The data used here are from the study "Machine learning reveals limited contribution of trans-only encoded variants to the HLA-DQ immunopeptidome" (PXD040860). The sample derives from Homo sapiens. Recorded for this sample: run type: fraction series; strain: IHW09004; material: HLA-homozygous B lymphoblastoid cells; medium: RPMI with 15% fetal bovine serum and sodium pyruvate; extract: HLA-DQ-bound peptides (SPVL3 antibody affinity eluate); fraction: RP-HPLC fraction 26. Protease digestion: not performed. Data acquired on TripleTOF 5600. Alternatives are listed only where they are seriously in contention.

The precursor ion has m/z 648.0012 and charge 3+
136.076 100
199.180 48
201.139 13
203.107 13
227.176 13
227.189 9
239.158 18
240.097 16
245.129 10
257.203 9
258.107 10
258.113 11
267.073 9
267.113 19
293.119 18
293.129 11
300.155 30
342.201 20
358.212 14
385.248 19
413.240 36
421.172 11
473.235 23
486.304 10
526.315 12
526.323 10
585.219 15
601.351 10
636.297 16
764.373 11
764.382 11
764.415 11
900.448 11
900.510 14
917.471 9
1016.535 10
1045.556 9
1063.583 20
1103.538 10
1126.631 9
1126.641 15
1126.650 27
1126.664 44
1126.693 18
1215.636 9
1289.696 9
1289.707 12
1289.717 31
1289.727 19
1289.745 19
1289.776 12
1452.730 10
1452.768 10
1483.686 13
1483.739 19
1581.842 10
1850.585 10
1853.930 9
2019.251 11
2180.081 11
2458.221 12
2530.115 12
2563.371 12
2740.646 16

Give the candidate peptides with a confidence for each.
IIDAIKPFLDYYEQVD, probability 99%

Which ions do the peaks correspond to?
imm(Y) = 136.076, a2+ = 199.180, b2+ = 227.176, IDA internal = 300.155, b3+ = 342.201, PFL internal = 358.212, a4+ = 385.248, b4+ = 413.240, YEQ internal = 421.172, PFLD internal = 473.235, IKPF internal = 486.304, b5+ = 526.323, PFLDY internal = 636.297, b10+ = 1126.650, b11+ = 1289.717, b12+ = 1452.768, b13+ = 1581.842

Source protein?
Torsin-1B (TOR1B, O14657), residues 186 to 201.

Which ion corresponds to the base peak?
The peak at m/z 136.076 belongs to imm(Y), i.e. the immonium ion of tyrosine.